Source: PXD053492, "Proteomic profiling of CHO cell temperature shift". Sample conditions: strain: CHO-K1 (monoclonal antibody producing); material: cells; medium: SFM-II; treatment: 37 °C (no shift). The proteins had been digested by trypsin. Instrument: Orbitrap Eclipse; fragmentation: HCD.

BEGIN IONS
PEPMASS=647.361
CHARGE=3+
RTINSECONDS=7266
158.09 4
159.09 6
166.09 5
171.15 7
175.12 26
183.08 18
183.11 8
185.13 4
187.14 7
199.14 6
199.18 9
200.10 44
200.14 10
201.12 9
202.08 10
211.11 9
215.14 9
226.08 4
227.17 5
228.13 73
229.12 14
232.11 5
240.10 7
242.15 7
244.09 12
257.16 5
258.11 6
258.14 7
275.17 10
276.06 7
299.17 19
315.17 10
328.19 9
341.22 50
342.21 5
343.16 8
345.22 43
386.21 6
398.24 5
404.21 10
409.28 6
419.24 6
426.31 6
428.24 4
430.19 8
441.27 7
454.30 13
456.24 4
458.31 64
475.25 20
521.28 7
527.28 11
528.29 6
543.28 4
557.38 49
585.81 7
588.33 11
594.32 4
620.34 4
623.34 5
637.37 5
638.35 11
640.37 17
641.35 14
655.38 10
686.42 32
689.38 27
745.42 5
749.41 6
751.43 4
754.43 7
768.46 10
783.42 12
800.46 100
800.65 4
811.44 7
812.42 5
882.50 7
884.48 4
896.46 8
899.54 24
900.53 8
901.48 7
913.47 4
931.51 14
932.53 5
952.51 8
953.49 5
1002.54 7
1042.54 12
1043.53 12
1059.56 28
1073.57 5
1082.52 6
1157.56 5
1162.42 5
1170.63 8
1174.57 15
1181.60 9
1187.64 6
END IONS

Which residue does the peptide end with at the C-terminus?
Residue: lysine (K).

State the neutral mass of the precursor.
With 1.00728 as the proton mass, (m/z − 1.00728) × 3 = 1939.061 Da.

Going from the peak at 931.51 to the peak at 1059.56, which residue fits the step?
The observed gap, 128.05, agrees with the residue mass of glutamine (Q), 128.06.

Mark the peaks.
y2+ +QK = 275.17, y3+ +E = 404.21, y4+ +A = 475.25, y5+ +L = 588.33, y6+ +T = 689.38, y8+ +EL = 931.51, y9+ +Q = 1059.56, y10+ +Q = 1187.64, y10++ = 594.32, b2+ +AQ = 200.10, b3+ +V = 299.17, b4+ +V = 398.24, b5+ +E = 527.28, b6+ +L = 640.37, y2-H2O+ = 257.16, y2-NH3+ = 258.14, y3-H2O+ = 386.21, y9-NH3+ = 1042.54, y9-H2O++ = 521.28, y10-NH3++ = 585.81, b2-NH3+ = 183.08, b6-NH3+ = 623.34, prec-H2O+++ = 641.35, internal VVEL = 441.27, y9-NH3+ M+1 = 1043.53

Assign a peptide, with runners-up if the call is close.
{"AQVVELLQQELTLAEQK": 0.99}
Another precursor seems to contribute: LNIISNLDC[+57.0215]VNEVIGIR, 3+, precursor 648.02. Ions: y1+ = 175.12, b2+ = 228.13, b3+ = 341.22, y3+ = 345.22, b4+ = 454.30, y4+ = 458.31, y5+ = 557.38, b6+ = 655.38, y6+ = 686.42, b7+ = 768.46, y7+ = 800.46